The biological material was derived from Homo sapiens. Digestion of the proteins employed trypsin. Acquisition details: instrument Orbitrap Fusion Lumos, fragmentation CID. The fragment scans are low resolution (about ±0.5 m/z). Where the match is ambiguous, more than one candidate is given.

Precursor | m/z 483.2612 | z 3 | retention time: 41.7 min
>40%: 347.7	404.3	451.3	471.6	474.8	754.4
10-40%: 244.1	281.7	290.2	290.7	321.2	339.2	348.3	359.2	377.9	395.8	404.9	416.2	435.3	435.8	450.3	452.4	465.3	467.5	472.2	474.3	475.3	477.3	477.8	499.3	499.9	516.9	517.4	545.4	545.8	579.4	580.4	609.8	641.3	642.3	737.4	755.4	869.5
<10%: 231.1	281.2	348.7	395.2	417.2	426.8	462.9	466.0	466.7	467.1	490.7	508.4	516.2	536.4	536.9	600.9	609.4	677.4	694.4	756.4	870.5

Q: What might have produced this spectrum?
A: TEQGPQIDQK(tmtpro), high

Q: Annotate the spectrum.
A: 347.7 [y3++], 451.3 [y1+], 754.4 [b7+], 404.3 [y4++], 641.3 [b6+], 377.9 [b7++], 579.4 [y2+], 499.3 [b9++], 452.4 [y1+ M+1], 435.3 [b8++], 642.3 [b6+ M+1], 545.8 [y7++], 869.5 [b8+], 516.9 [y6++], 416.2 [b4+], 321.2 [b6++], 580.4 [y2+ M+1], 609.8 [y8++], 359.2 [b3+], 677.4 [y3-NH3+], 870.5 [b8+ M+1], 231.1 [b2+], 694.4 [y3+], 536.4 [y7-H2O++]

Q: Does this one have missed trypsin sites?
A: None present.